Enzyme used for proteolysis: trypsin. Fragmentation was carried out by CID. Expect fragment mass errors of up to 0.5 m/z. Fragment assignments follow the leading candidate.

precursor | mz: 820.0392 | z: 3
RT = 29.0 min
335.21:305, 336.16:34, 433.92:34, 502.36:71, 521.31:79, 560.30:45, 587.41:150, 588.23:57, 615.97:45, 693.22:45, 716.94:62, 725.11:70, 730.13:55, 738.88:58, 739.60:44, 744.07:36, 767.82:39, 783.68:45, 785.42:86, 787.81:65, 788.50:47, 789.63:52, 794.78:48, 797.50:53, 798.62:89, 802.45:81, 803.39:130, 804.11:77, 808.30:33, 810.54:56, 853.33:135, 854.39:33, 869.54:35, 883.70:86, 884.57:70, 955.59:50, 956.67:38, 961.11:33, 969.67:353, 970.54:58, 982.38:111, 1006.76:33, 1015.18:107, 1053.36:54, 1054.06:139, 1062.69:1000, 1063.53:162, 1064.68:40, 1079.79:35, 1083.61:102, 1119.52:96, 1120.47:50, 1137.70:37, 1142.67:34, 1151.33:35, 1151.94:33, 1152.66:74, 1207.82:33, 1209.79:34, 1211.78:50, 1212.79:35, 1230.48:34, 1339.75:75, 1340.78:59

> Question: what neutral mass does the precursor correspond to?
2457.096 Da. Working: subtract the proton mass 1.00728 from the m/z, then multiply by 3.

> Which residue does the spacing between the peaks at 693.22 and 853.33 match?
The residue matching the gap of 160.11 is cysteine (C) with carbamidomethylation, residue mass 160.03.

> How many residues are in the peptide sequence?
21 residues in total.

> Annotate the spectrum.
m/z 335.21: y(2) +C[+57.0215]R
m/z 521.31: y(4) +AD
m/z 693.22: y(6) +GD
m/z 853.33: y(7) +C[+57.0215]
m/z 982.38: y(8) +E
m/z 1119.52: y(9) +H
m/z 560.30: y(9)²⁺
m/z 787.81: y(13)²⁺
m/z 587.41: b(5)
m/z 797.50: b(7) +PL
m/z 955.59: b(9) +SA
m/z 1083.61: b(10) +Q
m/z 1211.78: b(11) +Q
m/z 1339.75: b(12) +Q
m/z 803.39: b(14)²⁺ +HE
m/z 883.70: b(15)²⁺ +C[+57.0215]
m/z 969.67: b(17)²⁺ +GD
m/z 1062.69: b(19)²⁺ +AD
m/z 1142.67: b(20)²⁺ +C[+57.0215]
m/z 1230.48: y(10)-NH3
m/z 588.23: b(5) 13C
m/z 854.39: y(7) 13C
m/z 956.67: b(9) 13C
m/z 1120.47: y(9) 13C
m/z 1212.79: b(11) 13C
m/z 1340.78: b(12) 13C

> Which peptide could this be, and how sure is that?
#1 [+229.1629]-AGGTAPLSAQQQHEC[+57.0215]GDADC[+57.0215]R - 99%

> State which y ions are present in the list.
y2, y4, y6, y7, y8, y9 and y13.

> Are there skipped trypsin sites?
It has none.

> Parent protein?
F-box/LRR-repeat protein 17 (FBXL17, Q9UF56), residues 281 to 301.

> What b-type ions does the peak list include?
b5, b7, b9, b10, b11, b12, b14, b15, b17, b19 and b20.